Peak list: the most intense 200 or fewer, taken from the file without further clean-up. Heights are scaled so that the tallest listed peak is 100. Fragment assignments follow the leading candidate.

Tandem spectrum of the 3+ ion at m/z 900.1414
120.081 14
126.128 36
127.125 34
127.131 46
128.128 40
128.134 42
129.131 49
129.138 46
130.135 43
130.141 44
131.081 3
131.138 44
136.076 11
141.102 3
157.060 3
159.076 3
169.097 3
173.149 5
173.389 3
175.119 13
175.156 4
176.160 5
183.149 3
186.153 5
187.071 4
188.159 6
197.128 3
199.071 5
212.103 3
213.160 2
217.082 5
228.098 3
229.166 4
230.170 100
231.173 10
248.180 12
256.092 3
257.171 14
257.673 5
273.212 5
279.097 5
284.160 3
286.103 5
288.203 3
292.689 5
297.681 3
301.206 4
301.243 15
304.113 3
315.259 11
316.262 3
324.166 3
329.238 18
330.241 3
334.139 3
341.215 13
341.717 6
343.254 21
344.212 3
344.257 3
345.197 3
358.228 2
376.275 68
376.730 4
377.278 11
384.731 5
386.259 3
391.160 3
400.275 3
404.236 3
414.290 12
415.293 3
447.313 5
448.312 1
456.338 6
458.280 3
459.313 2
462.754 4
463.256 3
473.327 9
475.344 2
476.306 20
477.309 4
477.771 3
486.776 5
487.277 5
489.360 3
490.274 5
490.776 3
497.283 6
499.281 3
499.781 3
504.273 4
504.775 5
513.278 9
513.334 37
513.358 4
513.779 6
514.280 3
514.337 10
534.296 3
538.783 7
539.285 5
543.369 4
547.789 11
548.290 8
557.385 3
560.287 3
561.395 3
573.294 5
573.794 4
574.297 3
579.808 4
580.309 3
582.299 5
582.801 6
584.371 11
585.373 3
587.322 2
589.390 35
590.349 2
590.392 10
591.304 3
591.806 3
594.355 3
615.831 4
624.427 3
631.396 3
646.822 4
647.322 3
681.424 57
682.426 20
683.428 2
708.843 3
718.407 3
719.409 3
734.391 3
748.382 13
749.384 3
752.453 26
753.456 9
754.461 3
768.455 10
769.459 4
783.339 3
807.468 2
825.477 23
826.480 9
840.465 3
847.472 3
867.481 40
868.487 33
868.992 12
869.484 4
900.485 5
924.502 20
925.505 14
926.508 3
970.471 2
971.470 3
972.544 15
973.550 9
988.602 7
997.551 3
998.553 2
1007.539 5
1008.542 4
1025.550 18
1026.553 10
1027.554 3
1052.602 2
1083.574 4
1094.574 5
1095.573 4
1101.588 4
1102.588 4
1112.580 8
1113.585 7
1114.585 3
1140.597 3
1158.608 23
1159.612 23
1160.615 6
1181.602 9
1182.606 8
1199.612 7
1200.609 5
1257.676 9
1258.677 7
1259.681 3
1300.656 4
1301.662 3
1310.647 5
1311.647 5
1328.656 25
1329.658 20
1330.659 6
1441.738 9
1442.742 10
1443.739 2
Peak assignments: 376.275 = y_1 +K(+229.16) | 513.334 = y_2 +H | 257.171 = y_2^2 | 584.371 = y_3 +A | 292.689 = y_3^2 | 681.424 = y_4 +P | 341.215 = y_4^2 | 768.455 = y_5 +S | 384.731 = y_5^2 | 825.477 = y_6 +G | 972.544 = y_7 +F | 486.776 = y_7^2 | 1101.588 = y_8 +E | 1158.608 = y_9 +G | 579.808 = y_9^2 | 1257.676 = y_10 +V | 329.238 = b_1 +(+229.16)-V | 476.306 = b_2 +F | 589.390 = b_3 +L | 752.453 = b_4 +Y | 867.481 = b_5 +D | 924.502 = b_6 +G | 1025.550 = b_7 +T | 1112.580 = b_8 +S | 1199.612 = b_9 +S | 1328.656 = b_10 +E | 1441.738 = b_11 +L | 807.468 = y_6-18 | 404.236 = y_6-18^2 | 477.771 = y_7-18^2 | 1083.574 = y_8-18 | 1140.597 = y_9-18 | 1007.539 = b_7-18 | 1094.574 = b_8-18 | 1181.602 = b_9-18 | 1310.647 = b_10-18 | 301.243 = a_1 | 561.395 = a_3 | 997.551 = a_7 | 1300.656 = a_10 | 131.081 = GT-28 internal | 141.102 = PA-28 internal | 159.076 = GT internal | 169.097 = PA internal | 187.071 = GE internal | 199.071 = SE-18 internal | 213.160 = LV internal | 217.082 = SE internal | 279.097 = YD internal | 286.103 = SSE-18 internal | 304.113 = SSE internal | 334.139 = GEF internal | 391.160 = GEFG internal | 120.081 = immonium F | 136.076 = immonium Y | 230.170 = whole tag | 126.128 = reporter | 127.125 = reporter | 127.131 = reporter | 128.128 = reporter | 128.134 = reporter | 129.131 = reporter | 129.138 = reporter | 130.135 = reporter | 130.141 = reporter | 131.138 = reporter | 231.173 = whole tag iso1 | 257.673 = y_2^2 iso1 | 330.241 = b_1 iso1 | 341.717 = y_4^2 iso1 | 377.278 = y_1 iso1 | 477.309 = b_2 iso1 | 487.277 = y_7^2 iso1 | 580.309 = y_9^2 iso1 | 585.373 = y_3 iso1 | 590.392 = b_3 iso1 | 682.426 = y_4 iso1 | 683.428 = y_4 iso2 | 753.456 = b_4 iso1 | 754.461 = b_4 iso2 | 769.459 = y_5 iso1 | 826.480 = y_6 iso1 | 868.487 = b_5 iso1 | 869.484 = b_5 iso2 | 925.505 = b_6 iso1 | 926.508 = b_6 iso2 | 973.550 = y_7 iso1 | 998.553 = a_7 iso1 | 1008.542 = b_7-18 iso1 | 1026.553 = b_7 iso1 | 1027.554 = b_7 iso2 | 1095.573 = b_8-18 iso1 | 1102.588 = y_8 iso1 | 1113.585 = b_8 iso1 | 1114.585 = b_8 iso2 | 1159.612 = y_9 iso1 | 1160.615 = y_9 iso2 | 1182.606 = b_9-18 iso1 | 1200.609 = b_9 iso1 | 1258.677 = y_10 iso1 | 1259.681 = y_10 iso2 | 1301.662 = a_10 iso1 | 1311.647 = b_10-18 iso1 | 1329.658 = b_10 iso1 | 1330.659 = b_10 iso2 | 1442.742 = b_11 iso1 | 1443.739 = b_11 iso2
Call: (+229.16)-VFLYDGTSSELVGEFGSPAHK(+229.16)
ID confidence: high, 99%
Monoisotopic mass: 2697.4056 Da
Mass error: -1.2 ppm
Cleavages seen: 20 of 20
Residues whose order the peaks leave open: none

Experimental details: The sample originates from Drosophila melanogaster. The study asks how the skeletal muscle proteome of Drosophila changes with age, as part of work on the ubiquitin-conjugating enzyme UBE2D/eff in proteostasis. Thoraces from young (1-week) and old (8-week) male w1118 flies (5 biological replicates each) were TMT-labelled, pooled and fractionated, so every run holds all samples. Recorded for this sample: run type: fraction series; strain: w1118; material: thorax (skeletal muscle), male; mixed conditions: age 1 week and 8 weeks; fraction: 6. The digesting enzyme was trypsin. Fragmentation by HCD; spectra measured on Orbitrap Fusion.